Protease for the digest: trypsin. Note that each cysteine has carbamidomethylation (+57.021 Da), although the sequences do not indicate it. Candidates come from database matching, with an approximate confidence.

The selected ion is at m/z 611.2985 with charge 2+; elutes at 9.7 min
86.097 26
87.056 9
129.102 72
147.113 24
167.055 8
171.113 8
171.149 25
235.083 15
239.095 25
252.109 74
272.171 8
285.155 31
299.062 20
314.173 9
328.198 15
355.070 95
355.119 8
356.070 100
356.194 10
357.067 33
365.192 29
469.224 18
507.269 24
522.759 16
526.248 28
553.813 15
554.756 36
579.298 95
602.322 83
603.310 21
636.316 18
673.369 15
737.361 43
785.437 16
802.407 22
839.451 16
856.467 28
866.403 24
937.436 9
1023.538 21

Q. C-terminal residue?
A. K, that is, lysine.

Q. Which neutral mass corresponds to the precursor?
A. 1220.582 Da; that is (m/z − 1.00728) times 2.

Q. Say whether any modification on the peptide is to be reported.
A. Modified: yes (oxidation on M9).

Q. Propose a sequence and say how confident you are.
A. LGNAETEGM(+15.99)RK
Probability correct: 99%

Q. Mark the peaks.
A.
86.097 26 imm. L/I
87.056 9 imm. N
129.102 72 y1-H2O
147.113 24 y1
167.055 8 none
171.113 8 b2
171.149 25 none
235.083 15 none
239.095 25 none
252.109 74 none
272.171 8 none
285.155 31 b3
299.062 20 none
314.173 9 none
328.198 15 a4
355.070 95 none
355.119 8 none
356.070 100 none
356.194 10 b4
357.067 33 none
365.192 29 none
469.224 18 y8^2
507.269 24 y4
522.759 16 y10-CH4SO^2
526.248 28 y9^2
553.813 15 none
554.756 36 y10^2
579.298 95 prec-CH4SO^2
602.322 83 none
603.310 21 none
636.316 18 y5
673.369 15 none
737.361 43 y6
785.437 16 none
802.407 22 y7-CH4SO
839.451 16 none
856.467 28 none
866.403 24 y7
937.436 9 y8
1023.538 21 none

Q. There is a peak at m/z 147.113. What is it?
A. Ion: y1. m/z: 147.113. Corresponds to the last residue (K), charge 1+.

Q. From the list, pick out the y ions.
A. y1, y4, y5, y6, y7, y8, y9 and y10.

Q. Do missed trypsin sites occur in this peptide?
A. Yes, 1: after R10.

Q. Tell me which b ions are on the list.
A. b2, b3 and b4.